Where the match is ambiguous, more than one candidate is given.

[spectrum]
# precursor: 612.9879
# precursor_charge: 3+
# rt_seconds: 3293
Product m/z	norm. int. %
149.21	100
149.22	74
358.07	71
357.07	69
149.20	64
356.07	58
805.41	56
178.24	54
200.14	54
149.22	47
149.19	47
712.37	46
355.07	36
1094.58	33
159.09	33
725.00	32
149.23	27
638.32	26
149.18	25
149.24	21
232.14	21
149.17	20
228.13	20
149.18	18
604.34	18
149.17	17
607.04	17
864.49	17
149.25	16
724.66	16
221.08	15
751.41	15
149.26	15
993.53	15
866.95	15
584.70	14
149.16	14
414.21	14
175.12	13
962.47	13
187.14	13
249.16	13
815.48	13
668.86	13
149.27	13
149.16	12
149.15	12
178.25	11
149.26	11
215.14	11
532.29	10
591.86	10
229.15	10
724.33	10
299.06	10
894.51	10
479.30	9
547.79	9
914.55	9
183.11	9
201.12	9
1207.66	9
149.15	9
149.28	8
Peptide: NLWSEITELLYKDGR (0.99)
Mods: none
Monoisotopic mass: 1835.9418 Da
Matched intensity: 27%
Bond coverage: 11 of 14
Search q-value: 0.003
Protein: Leucine-rich PPR motif-containing protein, mitochondrial (LRPPRC, P42704)
Precursor neutral mass: 1835.942 Da
Order not shown by the fragments: N1-L2, Y11-D13
Marked peaks: 805.41 (y13^2+) | 200.14 (a2) | 712.37 (y12^2+) | 1094.58 (y9) | 159.09 (immonium W) | 638.32 (y5) | 232.14 (y2) | 228.13 (b2) | 604.34 (y10^2+) | 864.49 (y7) | 751.41 (y6) | 993.53 (y8) | 414.21 (b3) | 175.12 (y1) | 668.86 (y11^2+) | 547.79 (y9^2+) | 1207.66 (y10)

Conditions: Source species: Homo sapiens. Sample conditions: material: post mortem brain cortex. Protein cleavage by trypsin. MS/MS on Orbitrap Fusion Lumos, fragmentation by HCD.